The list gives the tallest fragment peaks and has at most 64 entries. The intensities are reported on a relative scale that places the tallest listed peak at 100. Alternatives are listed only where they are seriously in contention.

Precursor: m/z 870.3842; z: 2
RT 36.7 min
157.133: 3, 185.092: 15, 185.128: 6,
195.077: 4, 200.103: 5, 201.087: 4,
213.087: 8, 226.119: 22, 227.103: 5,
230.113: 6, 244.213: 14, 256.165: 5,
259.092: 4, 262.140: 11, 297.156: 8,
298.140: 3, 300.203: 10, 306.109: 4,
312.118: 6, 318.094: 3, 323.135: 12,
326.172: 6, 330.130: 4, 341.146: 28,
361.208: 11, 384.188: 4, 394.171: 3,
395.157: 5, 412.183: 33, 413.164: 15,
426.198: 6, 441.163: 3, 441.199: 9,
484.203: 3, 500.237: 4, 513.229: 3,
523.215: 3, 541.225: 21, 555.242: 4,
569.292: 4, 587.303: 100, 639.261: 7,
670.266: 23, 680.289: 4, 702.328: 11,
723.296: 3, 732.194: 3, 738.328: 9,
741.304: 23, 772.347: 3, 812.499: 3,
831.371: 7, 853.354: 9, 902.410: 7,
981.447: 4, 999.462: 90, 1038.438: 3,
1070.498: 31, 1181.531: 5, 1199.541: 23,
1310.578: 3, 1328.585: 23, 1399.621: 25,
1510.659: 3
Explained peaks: 587.30 (y5), 999.46 (y9), 412.18 (b4), 1070.50 (y10), 341.15 (b3), 1399.62 (y13), 741.30 (b7), 1199.54 (y11), 1328.59 (y12), 670.27 (b6), 226.12 (int(PQ)), 541.23 (b5), 413.16 (int(PAED)), 185.09 (a2), 323.14 (b3-H2O), 702.33 (y6), 262.14 (y2), 361.21 (y3), 441.20 (int(DPEV)), 213.09 (b2), 297.16 (int(PQA)), 639.26 (int(PAEDPE)), 831.37 (y7), 902.41 (y8), 426.20 (int(PQAE)), 326.17 (int(PEV)), 312.12 (int(AEE-H2O)), 200.10 (int(QA)), 227.10 (int(PE)), 395.16 (b4-NH3), 1181.53 (y11-H2O), 201.09 (int(AE)), 569.29 (y5-H2O), 500.24 (y9^2+), 195.08 (b2-H2O), 981.45 (y9-H2O), 384.19 (a4), 259.09 (int(EE)), 555.24 (int(PQAEE)), 330.13 (int(AEE)), 298.14 (int(EAP)), 513.23 (a5), 1310.58 (y12-H2O), 523.22 (b5-H2O), 394.17 (b4-H2O), 723.30 (b7-H2O), 1510.66 (y14-NH3), 1038.44 (b10)
Candidate sequences:
1. DPQAEEAPAEDPEVDK (prob. 99%)
Modifications: none
Bonds covered: 12 of 15
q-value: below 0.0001
Organism: Entamoeba histolytica
Precursor neutral mass: 1738.754 Da
Order not fixed by the main ion series: D1-P2, P12-E13, D15-K16

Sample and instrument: The sample under study is from Entamoeba histolytica HM-1:IMSS. Sample conditions: strain: HM-1:IMSS; material: trophozoites; genotype: HA-EhRacM overexpression; treatment: DSP crosslinking; medium: BIS medium; extract: anti-HA co-immunoprecipitation eluate. Protease for the digest: trypsin. The spectra were recorded on Orbitrap Fusion Lumos.